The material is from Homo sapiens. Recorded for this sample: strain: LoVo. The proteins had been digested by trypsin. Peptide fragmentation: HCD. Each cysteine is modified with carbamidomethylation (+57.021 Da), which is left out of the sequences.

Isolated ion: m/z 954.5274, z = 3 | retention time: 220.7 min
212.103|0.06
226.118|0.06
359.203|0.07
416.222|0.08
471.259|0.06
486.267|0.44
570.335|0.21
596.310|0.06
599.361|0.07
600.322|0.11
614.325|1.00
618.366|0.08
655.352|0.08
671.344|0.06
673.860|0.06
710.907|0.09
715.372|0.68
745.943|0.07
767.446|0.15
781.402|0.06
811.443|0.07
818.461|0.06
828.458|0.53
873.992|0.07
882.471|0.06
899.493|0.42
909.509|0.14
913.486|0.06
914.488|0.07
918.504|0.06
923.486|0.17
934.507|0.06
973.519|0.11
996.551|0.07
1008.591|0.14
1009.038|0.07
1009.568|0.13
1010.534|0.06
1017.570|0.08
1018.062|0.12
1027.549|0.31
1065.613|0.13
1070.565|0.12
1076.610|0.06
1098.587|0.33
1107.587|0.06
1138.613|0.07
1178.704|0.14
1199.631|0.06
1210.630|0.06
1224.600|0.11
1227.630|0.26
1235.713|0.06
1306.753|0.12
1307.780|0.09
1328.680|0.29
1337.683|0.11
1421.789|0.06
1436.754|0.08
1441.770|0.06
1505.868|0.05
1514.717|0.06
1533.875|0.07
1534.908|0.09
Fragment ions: y6 (614.325) | y7 (715.372) | y8 (828.458) | y9 (899.493) | y11 (1098.587) | y10 (1027.549) | y13 (1328.680) | y12 (1227.630) | b15++ (767.446) | b18-NH3++ (909.509) | b9 (1008.591) | b11 (1178.704) | b10 (1065.613) | b13 (1306.753) | b20++ isotope (1018.062) | b19-NH3++ (973.519) | b14++ (710.907) | y4 (416.222) | b20++ (1017.570) | b12++ (618.366) | b20-NH3++ (1009.038) | b17-NH3++ (873.992) | b15 (1533.875) | y8-NH3 (811.443) | y3 (359.203) | y9-NH3 (882.471) | b12 (1235.713) | y10-NH3 (1010.534) | y14 (1441.770) | b5-NH3 (596.310)
Sequence: [Carbamyl]-VNSLRPKGLGLGANLTEAQALTPTGPSR
Reliability: 90%
Competing matches: VNSLRPK[Carbamyl]GLGLGANLTEAQALTPTGPSR, 5%
Localization is not certain.
Mass error: +3.0 ppm
Bond coverage: 16 of 27
From protein: G-patch domain and KOW motifs-containing protein (GPKOW, Q92917)
Species: Homo sapiens
Measured neutral mass: 2860.560 Da
Residues whose order the peaks leave open: V1-L9, P23-T24, P26-R28